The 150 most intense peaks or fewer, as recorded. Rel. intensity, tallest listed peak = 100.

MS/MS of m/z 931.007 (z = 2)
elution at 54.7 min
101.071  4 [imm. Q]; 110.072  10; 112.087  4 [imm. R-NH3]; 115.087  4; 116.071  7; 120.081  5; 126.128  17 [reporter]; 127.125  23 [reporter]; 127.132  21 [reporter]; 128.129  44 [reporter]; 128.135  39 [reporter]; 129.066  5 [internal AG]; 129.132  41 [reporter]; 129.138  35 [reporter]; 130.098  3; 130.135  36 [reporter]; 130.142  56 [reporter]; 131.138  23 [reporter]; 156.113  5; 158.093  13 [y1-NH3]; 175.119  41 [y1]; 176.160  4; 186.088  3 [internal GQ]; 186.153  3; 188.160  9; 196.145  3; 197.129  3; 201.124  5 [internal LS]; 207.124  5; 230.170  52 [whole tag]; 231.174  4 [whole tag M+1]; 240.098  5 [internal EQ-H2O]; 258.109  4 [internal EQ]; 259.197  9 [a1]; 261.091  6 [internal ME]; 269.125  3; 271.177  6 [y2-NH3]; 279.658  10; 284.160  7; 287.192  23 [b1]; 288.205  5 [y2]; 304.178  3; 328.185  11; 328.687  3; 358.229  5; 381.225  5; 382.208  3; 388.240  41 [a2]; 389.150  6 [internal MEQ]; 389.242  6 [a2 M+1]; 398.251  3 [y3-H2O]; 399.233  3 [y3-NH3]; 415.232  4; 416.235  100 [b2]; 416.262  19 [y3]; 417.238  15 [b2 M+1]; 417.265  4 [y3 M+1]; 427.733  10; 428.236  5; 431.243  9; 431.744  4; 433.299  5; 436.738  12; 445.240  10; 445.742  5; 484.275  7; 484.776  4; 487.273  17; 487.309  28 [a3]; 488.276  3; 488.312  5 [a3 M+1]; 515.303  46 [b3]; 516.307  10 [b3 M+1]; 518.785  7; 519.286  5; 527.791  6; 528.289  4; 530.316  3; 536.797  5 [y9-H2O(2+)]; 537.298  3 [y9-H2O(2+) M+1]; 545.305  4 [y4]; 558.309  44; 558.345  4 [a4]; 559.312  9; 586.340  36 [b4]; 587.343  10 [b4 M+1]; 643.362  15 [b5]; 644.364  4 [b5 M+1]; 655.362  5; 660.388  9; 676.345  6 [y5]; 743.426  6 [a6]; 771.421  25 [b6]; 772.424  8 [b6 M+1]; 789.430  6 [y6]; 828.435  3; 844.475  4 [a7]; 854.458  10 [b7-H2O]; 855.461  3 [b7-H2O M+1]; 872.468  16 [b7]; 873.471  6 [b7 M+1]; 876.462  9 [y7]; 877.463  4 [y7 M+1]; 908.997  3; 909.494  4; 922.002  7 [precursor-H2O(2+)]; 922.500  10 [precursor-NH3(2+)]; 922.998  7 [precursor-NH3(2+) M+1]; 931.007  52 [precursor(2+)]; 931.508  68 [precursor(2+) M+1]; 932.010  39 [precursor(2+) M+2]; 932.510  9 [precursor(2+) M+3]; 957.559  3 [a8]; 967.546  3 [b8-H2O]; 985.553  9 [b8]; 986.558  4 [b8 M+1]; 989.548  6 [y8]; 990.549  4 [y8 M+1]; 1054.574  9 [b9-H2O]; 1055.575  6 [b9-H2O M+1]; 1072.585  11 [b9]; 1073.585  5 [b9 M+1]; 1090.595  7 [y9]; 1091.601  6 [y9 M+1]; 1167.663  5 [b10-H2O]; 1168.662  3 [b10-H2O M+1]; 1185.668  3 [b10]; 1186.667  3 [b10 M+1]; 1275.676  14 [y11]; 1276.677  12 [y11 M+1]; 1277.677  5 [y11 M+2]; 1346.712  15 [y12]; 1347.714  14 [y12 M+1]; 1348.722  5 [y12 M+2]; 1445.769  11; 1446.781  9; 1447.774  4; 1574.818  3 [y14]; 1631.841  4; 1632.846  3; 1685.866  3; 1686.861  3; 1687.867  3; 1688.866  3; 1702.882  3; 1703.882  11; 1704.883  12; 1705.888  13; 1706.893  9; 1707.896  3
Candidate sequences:
  [TMT6plex]-GEVAGQTLSLMEQLR, 99%
Monoisotopic mass: 1859.9978 Da
Matched intensity: 77%
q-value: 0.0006
Protein match: Glutamine--tRNA ligase (Qars1, Q8BML9)
Position in protein: 211-225
Protein's organism: Mus musculus
Order not fixed by the main ion series: none

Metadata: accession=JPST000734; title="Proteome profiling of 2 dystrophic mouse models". Species: Mus musculus. Muscle cryosections lysed in SDS, filter-aided digestion with trypsin, TMT10plex labelling, IPG-IEF pH 3.7-4.9 peptide fractionation; nanoLC C18 with DMSO/formic acid gradient, Q Exactive data-dependent top-5 HCD. Sample details: strain: C57BL/6 background; material: tibialis anterior muscle; health: mixed: healthy and Duchenne muscular dystrophy models; time: 16 weeks of age; multiplexed genotypes: wild type, mdx, mdx52 (3 mice each); fraction: IEF fraction 44. Enzymatic digestion was performed using trypsin. Mass spectrometer Q Exactive, fragmentation HCD.